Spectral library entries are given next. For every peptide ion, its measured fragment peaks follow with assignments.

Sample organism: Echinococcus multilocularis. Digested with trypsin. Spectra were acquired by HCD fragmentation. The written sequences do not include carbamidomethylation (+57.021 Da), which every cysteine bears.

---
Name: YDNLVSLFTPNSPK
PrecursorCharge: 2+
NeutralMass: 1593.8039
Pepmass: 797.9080
mzs: [110.0715,119.0494,120.0809,129.0657,129.1025,130.0860,136.0757,143.1175,147.1125,155.0812,155.1174,157.0968,157.1333,171.1126,173.1281,175.1201,183.1485,185.0921,185.1281,185.1648,187.1070,199.1072,200.1032,200.1387,201.1227,202.0819,203.1018,211.1441,213.1595,215.1375,215.5927,226.1178,228.1340,230.0770,235.1079,237.1229,242.1131,244.1304,244.1655,251.1018,251.1495,254.1492,260.1233,271.1753,274.1190,279.0975,285.1915,292.1282,297.1554,299.1348,299.1710,302.6432,313.1873,315.1661,327.2022,330.1664,331.1964,343.1617,345.2134,348.1923,353.7189,363.2052,393.1404,397.2051,414.1975,428.2173,461.2014,478.2316,506.2198,507.2371,524.2797,525.2678,527.2816,542.2933,560.2678,625.3253,643.3386,698.3533,706.4370,773.4111,790.4095,826.4513,832.4696,903.5007,961.5123,969.5379,990.5229,1018.5265,1019.5343,1068.6057,1089.5927,1111.6298,1131.6041,1132.6350,1133.6072,1183.6284,1202.6438,1203.6646,1282.6917,1283.6780]
intensities: [28,7,36,9,27,16,100,15,7,11,7,9,9,13,9,24,12,14,9,9,8,8,28,20,16,8,6,11,7,8,36,9,24,14,6,7,20,8,21,11,6,7,8,6,15,35,20,10,7,19,8,19,19,13,9,8,15,23,9,6,7,8,77,8,12,6,14,20,18,7,7,9,11,81,13,9,28,8,22,7,28,7,9,14,6,100,81,24,29,21,34,9,9,17,6,31,13,26,19,8]
assignment: [null,null,"imm F",null,"y1-H2O","y1-NH3","imm Y",null,"y1",null,null,null,null,null,null,null,null,null,null,null,null,null,null,null,null,null,null,null,null,null,null,null,null,null,null,null,null,null,"y2","a2",null,null,null,null,null,"b2",null,null,null,"int(PNS)",null,null,"y3-H2O",null,"int(NLV)",null,"y3","int(DNL)",null,"int(SLF)",null,null,"b3",null,null,"y4-NH3",null,"a4","b4",null,"y5-H2O","y5-NH3",null,"y5",null,"y6-H2O","y6",null,null,null,"y7",null,null,"y8",null,null,"y9",null,null,null,"y10",null,null,null,null,null,null,null,null,null]
Confidence: 0.99

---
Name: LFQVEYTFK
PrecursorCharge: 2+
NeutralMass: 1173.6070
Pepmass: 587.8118
mzs: [84.0451,84.0815,86.0971,86.1031,87.0557,101.0714,102.0553,103.0550,104.0535,110.0718,120.0810,129.0664,129.1024,130.0865,136.0760,147.1127,158.0922,159.0922,165.1030,169.1335,175.1196,175.1342,183.1127,183.1487,186.1256,200.1391,201.1240,207.1127,211.1069,221.1288,228.1349,229.1180,233.1653,233.1871,240.0279,247.1093,249.1227,258.1461,261.1596,265.1199,276.1350,276.1656,284.1292,289.4403,293.1125,294.1808,297.3878,302.6549,340.1508,357.1789,389.2183,395.2292,424.1140,448.7309,475.2184,558.2972,604.2606,621.2795,669.3173,687.3317,688.3235,738.6025,744.1660,750.3690,775.9449,786.4044,787.3973,873.5116,896.4654,897.4385,914.4636,1061.5193]
intensities: [16,17,75,3,3,28,5,2,5,7,100,3,36,9,16,15,2,6,7,3,10,2,11,3,4,4,6,2,4,3,3,4,56,2,2,3,3,2,11,4,10,3,2,2,2,16,2,15,3,4,6,18,2,7,5,16,5,3,4,13,3,3,4,3,2,15,4,6,4,12,8,4]
assignment: ["imm E-H2O","imm K-NH3","imm L/I",null,null,"imm Q","imm E",null,null,null,"imm F",null,"y1-H2O","y1-NH3","imm Y","y1",null,null,null,null,null,null,null,null,null,"int(QV-CO)","int(VE-CO)",null,"int(VE-H2O)","int(TF-CO)","int(QV)","int(VE)","a2",null,null,"int(YT-H2O)","int(TF)",null,"b2","int(YT)","int(FQ)",null,null,null,"int(EY)","y2",null,null,null,"int(QVE)","b3","y3",null,"y7-H2O²⁺",null,"y4",null,null,"y5-H2O","y5",null,null,null,null,null,"y6",null,null,null,"y7-NH3","y7",null]
Confidence: 0.99